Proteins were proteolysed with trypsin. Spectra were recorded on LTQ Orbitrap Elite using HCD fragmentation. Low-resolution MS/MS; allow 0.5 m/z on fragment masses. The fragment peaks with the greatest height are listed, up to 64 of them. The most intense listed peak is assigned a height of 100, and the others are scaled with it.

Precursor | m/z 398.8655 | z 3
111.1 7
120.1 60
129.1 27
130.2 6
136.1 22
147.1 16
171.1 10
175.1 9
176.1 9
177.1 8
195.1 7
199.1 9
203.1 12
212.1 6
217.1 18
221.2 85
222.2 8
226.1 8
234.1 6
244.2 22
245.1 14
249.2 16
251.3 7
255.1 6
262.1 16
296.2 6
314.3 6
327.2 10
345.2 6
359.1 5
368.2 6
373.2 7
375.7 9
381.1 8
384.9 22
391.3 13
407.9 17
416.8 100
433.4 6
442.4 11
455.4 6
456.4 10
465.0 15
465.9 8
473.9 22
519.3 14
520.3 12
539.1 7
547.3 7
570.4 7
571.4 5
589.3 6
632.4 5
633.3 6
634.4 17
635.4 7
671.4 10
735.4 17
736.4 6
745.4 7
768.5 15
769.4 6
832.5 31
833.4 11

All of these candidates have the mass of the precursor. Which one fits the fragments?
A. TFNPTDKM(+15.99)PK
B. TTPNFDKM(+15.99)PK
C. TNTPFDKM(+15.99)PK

A; TFNPTDKM(+15.99)PK. Matching b and y ions: 12 for A, 7 for B and 6 for C.

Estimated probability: 0.99
Fragment ions:
- F immonium, 120.1
- y1, 147.1
- a2, 221.2
- y2, 244.2
- b2, 249.2
- b3-H2O, 345.2
- y6++, 368.2
- y3-H2O, 373.2
- y3, 391.3
- y7-H2O++, 407.9
- y7++, 416.8
- y8++, 473.9
- y4, 519.3
- y9++, 547.3
- y5, 634.4
- y5 13C, 635.4
- y6, 735.4
- y6 13C, 736.4
- y7, 832.5
- y7 13C, 833.4